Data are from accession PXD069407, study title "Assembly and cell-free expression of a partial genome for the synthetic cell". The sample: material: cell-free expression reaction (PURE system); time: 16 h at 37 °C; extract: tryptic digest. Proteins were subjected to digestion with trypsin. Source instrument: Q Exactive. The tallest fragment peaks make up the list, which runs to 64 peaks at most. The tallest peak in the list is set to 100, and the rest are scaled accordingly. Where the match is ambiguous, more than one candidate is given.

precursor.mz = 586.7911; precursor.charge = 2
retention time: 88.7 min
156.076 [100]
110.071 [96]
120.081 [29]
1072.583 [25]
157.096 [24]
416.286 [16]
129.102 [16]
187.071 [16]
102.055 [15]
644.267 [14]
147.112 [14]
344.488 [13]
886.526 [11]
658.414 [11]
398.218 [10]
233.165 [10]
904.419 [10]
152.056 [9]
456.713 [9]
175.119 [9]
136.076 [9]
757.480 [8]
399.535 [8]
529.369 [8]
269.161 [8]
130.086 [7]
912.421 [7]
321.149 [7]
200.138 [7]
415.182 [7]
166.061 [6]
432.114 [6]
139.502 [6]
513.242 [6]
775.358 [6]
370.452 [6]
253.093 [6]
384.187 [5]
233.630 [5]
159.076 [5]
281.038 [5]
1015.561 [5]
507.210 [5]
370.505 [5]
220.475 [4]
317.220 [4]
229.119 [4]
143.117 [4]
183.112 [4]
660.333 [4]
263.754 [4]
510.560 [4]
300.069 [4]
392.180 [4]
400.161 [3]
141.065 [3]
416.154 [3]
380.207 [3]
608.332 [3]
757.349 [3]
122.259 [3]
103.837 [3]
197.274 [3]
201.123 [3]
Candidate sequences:
1) LFHDYLDLH: 99%
Modifications: none | Precursor mass error: +1.2 ppm | Matched intensity: 51% | Bond coverage: 6 of 8 | From protein: Glycerol-3-phosphate acyltransferase (plsB, P58130) | Position in protein: 104-112 | Specificity: one end was not made by the enzyme | Residues whose order the peaks leave open: L1-F2, Y5-L6
Matched peaks: 156.076 (y1 +H); 269.161 (y2 +L); 384.187 (y3 +D); 660.333 (y5 +YL); 775.358 (y6 +D); 912.421 (y7 +H); 456.713 (y7²⁺); 398.218 (b3 +LFH); 513.242 (b4 +D); 904.419 (b7 +YLD); 757.349 (y6-H2O); 380.207 (b3-H2O); 233.165 (a2); 201.123 (int(LD-CO)); 229.119 (int(LD)); 253.093 (int(HD)); 392.180 (int(DYL)); 400.161 (int(FHD)); 416.154 (int(HDY)); 507.210 (int(DYLD)); 110.071 (immonium H); 120.081 (immonium F); 136.076 (immonium Y)